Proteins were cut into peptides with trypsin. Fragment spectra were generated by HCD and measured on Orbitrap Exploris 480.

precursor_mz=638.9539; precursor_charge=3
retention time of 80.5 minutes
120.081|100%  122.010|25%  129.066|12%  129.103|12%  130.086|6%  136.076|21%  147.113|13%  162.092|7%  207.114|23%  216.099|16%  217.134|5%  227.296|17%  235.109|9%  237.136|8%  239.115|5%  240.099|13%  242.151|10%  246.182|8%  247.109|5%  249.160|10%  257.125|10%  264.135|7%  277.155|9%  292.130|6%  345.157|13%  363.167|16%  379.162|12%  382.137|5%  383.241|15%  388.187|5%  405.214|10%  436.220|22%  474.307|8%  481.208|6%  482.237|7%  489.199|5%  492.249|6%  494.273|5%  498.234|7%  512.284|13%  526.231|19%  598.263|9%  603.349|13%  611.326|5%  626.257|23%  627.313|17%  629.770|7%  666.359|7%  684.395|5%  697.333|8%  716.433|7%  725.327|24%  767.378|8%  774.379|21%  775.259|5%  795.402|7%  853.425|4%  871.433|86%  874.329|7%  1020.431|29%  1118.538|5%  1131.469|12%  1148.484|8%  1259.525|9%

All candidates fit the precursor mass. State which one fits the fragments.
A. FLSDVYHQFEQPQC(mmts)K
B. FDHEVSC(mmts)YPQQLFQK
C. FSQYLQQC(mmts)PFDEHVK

Option C. For the b and y ions, the match counts are 1 for A, 1 for B and 14 for C.

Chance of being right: 0.99
Annotation:
120.081 F immonium
871.433 y7
1020.431 y8
725.327 int PFDEHV
207.114 a2
626.257 int PFDEH
436.220 y7^2
136.076 Y immonium
774.379 y6
526.231 b4
627.313 y5
363.167 b3
216.099 int SQ
383.241 y3
512.284 y4
147.113 y1
345.157 b3-H2O
129.103 y1-H2O
1131.469 y9-NH3
379.162 int SQY
405.214 int QYL
242.151 int LQ
249.160 int YL-CO
257.125 int QQ
235.109 b2
1259.525 y10-NH3
277.155 int YL
1148.484 y9
767.378 b6
246.182 y2
237.136 int HV
264.135 int QY-CO
629.770 y10-H2O^2
498.234 a4
130.086 y1-NH3
481.208 int DEHV
292.130 int QY
492.249 int SQYL
382.137 int DEH
489.199 int PFDE
494.273 y4-H2O
853.425 y7-H2O